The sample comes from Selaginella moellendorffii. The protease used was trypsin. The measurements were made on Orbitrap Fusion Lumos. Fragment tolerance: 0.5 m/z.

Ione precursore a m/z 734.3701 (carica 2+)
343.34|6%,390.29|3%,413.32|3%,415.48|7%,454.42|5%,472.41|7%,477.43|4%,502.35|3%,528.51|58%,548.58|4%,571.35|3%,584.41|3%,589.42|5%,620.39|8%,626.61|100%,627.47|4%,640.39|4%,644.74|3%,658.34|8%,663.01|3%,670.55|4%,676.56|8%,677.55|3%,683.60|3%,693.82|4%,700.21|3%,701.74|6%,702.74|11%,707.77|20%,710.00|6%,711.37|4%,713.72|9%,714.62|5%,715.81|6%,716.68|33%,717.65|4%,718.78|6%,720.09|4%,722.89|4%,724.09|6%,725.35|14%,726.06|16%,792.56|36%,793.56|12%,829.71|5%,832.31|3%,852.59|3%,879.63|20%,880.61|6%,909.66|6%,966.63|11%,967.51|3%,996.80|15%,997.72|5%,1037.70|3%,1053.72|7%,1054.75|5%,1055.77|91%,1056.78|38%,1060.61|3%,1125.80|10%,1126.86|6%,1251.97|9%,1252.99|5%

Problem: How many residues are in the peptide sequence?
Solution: Peptide length = 13 residues.

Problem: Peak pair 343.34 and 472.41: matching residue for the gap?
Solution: That is a gap of 129.07, so it matches glutamate (E) (residue mass 129.04).

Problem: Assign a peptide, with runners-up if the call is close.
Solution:
1. SEPVPEKNDEPVK	0.99

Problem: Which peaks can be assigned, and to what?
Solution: 343.34 = y3 | 472.41 = y4 | 829.71 = y7 | 415.48 = y7 2+ | 1055.77 = y9 | 528.51 = y9 2+ | 1251.97 = y11 | 626.61 = y11 2+ | 413.32 = b4 | 996.80 = b9 | 1125.80 = b10 | 454.42 = y4-H2O | 683.60 = y6-H2O | 1037.70 = y9-H2O | 725.35 = prec-H2O 2+ | 997.72 = b9 iso1 | 1056.78 = y9 iso1 | 1126.86 = b10 iso1 | 1252.99 = y11 iso1

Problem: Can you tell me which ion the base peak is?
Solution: At m/z 626.61: y11 2+, corresponding to the last 11 residues (PVPEKNDEPVK), charge 2+.

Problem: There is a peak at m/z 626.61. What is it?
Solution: The ion y11 2+ accounts for m/z 626.61: the last 11 residues (PVPEKNDEPVK), charge 2+.

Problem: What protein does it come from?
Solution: Protein disulfide-isomerase (SELMODRAFT_142613, D8R0G0), residues 358 to 370.

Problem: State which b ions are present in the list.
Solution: b4, b9 and b10.